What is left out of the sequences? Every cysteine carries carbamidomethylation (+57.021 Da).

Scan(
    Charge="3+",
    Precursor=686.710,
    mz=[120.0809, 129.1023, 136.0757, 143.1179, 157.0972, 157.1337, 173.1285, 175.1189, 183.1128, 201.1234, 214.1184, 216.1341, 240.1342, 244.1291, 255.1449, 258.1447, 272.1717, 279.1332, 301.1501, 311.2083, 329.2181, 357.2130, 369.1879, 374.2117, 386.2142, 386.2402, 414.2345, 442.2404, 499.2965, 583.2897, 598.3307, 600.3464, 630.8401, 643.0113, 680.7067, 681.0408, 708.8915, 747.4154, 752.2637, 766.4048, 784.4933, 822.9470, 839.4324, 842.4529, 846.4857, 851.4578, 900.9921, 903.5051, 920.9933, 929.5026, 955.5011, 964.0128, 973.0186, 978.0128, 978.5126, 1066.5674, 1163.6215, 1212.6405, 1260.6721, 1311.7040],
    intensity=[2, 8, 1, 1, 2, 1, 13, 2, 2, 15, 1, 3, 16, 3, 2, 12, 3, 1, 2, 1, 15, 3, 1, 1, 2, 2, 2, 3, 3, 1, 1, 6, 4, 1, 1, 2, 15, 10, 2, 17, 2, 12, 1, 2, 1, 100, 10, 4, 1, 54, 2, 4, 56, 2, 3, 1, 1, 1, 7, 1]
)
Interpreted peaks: immonium F (120.0809), int. GV-CO (129.1023), immonium Y (136.0757), int. GV (157.0972), a2 (173.1285), y1 (175.1189), b2-H2O (183.1128), b2 (201.1234), int. GVG (214.1184), b3-H2O (240.1342), int. SGV (244.1291), y2-NH3 (255.1449), b3 (258.1447), y2 (272.1717), int. SGVG (301.1501), a4 (329.2181), b4 (357.2130), y3-NH3 (369.1879), y6^2+ (374.2117), y3 (386.2142), a5 (386.2402), b5 (414.2345), int. GIDR (442.2404), y4 (499.2965), y5 (600.3464), y11^2+ (630.8401), parent-H2O^3+ (680.7067), parent-H2O^3+ iso1 (681.0408), y12^2+ (708.8915), y6 (747.4154), y13^2+ (766.4048), y14^2+ (822.9470), y15-H2O^2+ (842.4529), y7 (846.4857), y15^2+ (851.4578), y16^2+ (900.9921), y8 (903.5051), y17-NH3^2+ (920.9933), y17^2+ (929.5026), y18-H2O^2+ (964.0128), y18^2+ (973.0186), y9 (1066.5674), y10 (1163.6215), b12 (1212.6405), y11 (1260.6721), b13 (1311.7040)
Possible identities:
1. ISGVGIDRPPYGVFTINPR - very high
Molecular formula: C94H148N26O26; Monoisotopic mass: 2057.1058 Da; Explained intensity: 95%; Bonds covered: 18 of 18; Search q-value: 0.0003; Taxon: Homo sapiens; Observed mass: 2057.108 Da

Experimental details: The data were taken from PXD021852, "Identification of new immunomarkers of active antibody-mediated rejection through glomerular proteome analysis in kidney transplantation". Species sampled: Homo sapiens. The sample: material: laser-microdissected glomeruli from FFPE kidney allograft biopsy. enzyme=trypsin. Instrument for these spectra: Orbitrap Fusion Lumos.